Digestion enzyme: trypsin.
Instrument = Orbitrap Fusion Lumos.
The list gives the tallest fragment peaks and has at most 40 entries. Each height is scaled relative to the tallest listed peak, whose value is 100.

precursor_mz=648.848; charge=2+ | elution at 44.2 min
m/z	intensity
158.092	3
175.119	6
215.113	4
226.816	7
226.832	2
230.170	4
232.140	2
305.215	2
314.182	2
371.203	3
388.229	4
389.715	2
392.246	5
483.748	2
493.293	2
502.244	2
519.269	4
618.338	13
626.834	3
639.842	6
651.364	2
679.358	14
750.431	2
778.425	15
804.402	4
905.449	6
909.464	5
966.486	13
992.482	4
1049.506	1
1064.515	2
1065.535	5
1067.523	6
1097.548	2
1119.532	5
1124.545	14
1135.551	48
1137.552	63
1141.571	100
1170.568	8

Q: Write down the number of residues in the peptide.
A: Its length is 10 residues.

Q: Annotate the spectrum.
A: y1 +R = 175.119, y2 +G = 232.140, y4 +GV = 388.229, y5 +M = 519.269, y6 +V = 618.338, y8 +GE = 804.402, y9 +T = 905.449, b1 +[TMTpro]-S = 392.246, b2 +T = 493.293, b4 +GE = 679.358, b5 +V = 778.425, b6 +M = 909.464, b7 +G = 966.486, y1-17 = 158.092, y2-17 = 215.113, y3-17 = 314.182, y4-17 = 371.203, y5-17 = 502.244, a4 = 651.364, a5 = 750.431, parent-18(2+) = 639.842, cleaved tag = 305.215

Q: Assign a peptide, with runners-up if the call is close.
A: [TMTpro]-STGEVMGVGR
Confidence: firm, 99%

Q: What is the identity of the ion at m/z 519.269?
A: Peak m/z 519.269 -> y5: the last 5 residues (MGVGR), charge 1+.

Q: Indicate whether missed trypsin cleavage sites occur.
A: None present.